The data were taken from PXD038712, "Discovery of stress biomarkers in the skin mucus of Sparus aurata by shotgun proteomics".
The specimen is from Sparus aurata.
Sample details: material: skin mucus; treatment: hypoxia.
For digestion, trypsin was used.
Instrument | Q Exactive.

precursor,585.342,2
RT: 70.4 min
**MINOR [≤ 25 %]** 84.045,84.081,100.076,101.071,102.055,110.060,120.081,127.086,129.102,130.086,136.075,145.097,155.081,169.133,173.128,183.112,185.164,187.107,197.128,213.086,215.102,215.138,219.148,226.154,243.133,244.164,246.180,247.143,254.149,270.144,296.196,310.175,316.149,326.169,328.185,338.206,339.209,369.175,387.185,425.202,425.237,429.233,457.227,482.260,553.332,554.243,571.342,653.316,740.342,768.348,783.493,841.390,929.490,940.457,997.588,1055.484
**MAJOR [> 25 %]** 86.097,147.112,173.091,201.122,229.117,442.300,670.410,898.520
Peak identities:
147.112 → y1 +K
246.180 → y2 +V
442.300 → y4 +PV
571.342 → y5 +E
670.410 → y6 +V
783.493 → y7 +I
898.520 → y8 +D
997.588 → y9 +V
173.091 → b2 +AT
387.185 → b4 +VD
129.102 → y1-H2O
130.086 → y1-NH3
553.332 → y5-H2O
155.081 → b2-H2O
254.149 → b3-H2O
369.175 → b4-H2O
482.260 → b5-H2O
145.097 → a2
244.164 → a3
169.133 → PV-CO internal
173.128 → TV-CO internal
183.112 → TV-H2O internal
187.107 → VD-CO internal
197.128 → PV internal
201.122 → TV internal
215.102 → VD internal
229.117 → DI internal
296.196 → PVV internal
316.149 → TVD internal
326.169 → VEP internal
328.185 → VDI internal
425.237 → VEPV internal
429.233 → TVDI internal
457.227 → DIVE internal
84.045 → E-H2O immonium
84.081 → K-NH3 immonium
86.097 → L/I immonium
102.055 → E immonium
Proposed peptide: ATVDIVEPVVK
Estimated confidence: near certain
Modified residues: none
Elemental formula: C53H92N12O17
Intensity explained: 79%
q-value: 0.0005
From protein: Uncharacterized LOC115591284 (LOC115591284, A0A671UTC1)
Protein positions: 980-990
Measured neutral mass: 1168.669 Da
Order not fixed by the main ion series: A1-T2, P8-V9